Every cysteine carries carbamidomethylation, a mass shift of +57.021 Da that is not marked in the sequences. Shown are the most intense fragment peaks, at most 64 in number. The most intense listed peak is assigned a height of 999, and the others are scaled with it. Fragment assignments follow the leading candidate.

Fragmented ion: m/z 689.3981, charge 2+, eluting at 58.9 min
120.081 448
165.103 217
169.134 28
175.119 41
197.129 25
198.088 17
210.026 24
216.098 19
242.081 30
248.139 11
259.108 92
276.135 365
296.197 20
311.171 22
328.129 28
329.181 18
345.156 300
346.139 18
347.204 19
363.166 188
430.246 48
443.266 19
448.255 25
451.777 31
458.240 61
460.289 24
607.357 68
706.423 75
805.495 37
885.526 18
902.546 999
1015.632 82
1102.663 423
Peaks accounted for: {"120.08": "immonium F", "169.13": "internal PV-CO", "175.12": "y1", "197.13": "internal PV", "198.09": "internal QS-H2O", "216.10": "internal QS", "248.14": "a2", "259.11": "b2-NH3", "276.14": "b2", "296.20": "internal PVV", "311.17": "internal QSL-H2O", "329.18": "internal QSL", "345.16": "b3-H2O", "346.14": "b3-NH3", "347.20": "y3", "363.17": "b3", "443.27": "y4-NH3", "451.78": "y8 2+", "458.24": "b4-H2O", "460.29": "y4", "607.36": "y5", "706.42": "y6", "805.50": "y7", "885.53": "y8-NH3", "902.55": "y8", "1015.63": "y9", "1102.66": "y10"}
Top hit: FQSLPVVFLTAR
Est. probability: 99%
Mass error: +0.0 ppm
Intensity explained: 90%
Cleavages seen: 9 of 11
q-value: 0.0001
Species: Synechocystis sp.

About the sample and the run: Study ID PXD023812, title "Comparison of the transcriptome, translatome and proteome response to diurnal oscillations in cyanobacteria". Organism(s): Synechocystis sp. PCC 6803 substr. GT-I. Proteins were proteolysed with trypsin. Fragment spectra were generated by HCD and measured on Q Exactive HF.